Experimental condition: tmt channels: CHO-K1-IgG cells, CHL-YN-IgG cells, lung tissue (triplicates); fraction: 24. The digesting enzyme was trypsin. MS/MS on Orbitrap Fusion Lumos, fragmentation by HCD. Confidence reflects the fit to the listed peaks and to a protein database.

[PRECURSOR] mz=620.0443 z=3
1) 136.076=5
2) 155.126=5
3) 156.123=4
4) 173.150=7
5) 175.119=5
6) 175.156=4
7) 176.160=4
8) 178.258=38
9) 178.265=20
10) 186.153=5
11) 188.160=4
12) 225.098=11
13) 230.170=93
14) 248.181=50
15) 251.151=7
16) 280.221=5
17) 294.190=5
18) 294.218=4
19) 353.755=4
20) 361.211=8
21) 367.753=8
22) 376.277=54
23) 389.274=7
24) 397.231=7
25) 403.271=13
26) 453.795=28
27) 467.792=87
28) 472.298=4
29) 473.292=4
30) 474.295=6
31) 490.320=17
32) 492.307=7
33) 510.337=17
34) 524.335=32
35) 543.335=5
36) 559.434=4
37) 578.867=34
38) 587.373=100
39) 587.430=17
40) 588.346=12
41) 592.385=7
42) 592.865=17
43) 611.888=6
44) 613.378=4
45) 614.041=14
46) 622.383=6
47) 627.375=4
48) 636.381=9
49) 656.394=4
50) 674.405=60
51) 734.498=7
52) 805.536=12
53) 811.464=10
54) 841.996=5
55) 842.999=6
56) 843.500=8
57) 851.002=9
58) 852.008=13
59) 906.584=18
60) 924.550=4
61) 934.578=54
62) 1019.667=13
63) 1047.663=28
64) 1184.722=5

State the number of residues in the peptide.
The peptide has 10 residues.

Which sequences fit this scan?
[+229.1629]-K[+229.1629]FAELHSPNK[+229.1629]
Confidence in the match: 0.99

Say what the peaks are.
225.098 internal HS; 230.170 tag ion; 251.151 internal LH; 294.190 y3++; 294.218 b1++; 367.753 b2++; 376.277 y1; 397.231 y5-H2O++; 403.271 b3++; 467.792 b4++; 473.292 y2-NH3; 490.320 y2; 524.335 b5++; 559.434 a1; 587.373 y3; 587.430 b1; 592.865 b6++; 614.041 p-H2O+++; 627.375 b7-H2O++; 636.381 b7++; 656.394 y4-H2O; 674.405 y4; 734.498 b2; 805.536 b3; 811.464 y5; 906.584 a4; 924.550 y6; 934.578 b4; 1019.667 a5; 1047.663 b5; 1184.722 b6

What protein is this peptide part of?
Cytosolic non-specific dipeptidase (Cndp2, G3I692), residues 364 to 373.

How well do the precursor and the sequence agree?
The mass error is +1.6 ppm, as the calculated m/z is 620.0433.

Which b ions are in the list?
b1, b2, b3, b4, b5, b6 and b7.

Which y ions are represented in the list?
y1, y2, y3, y4, y5 and y6.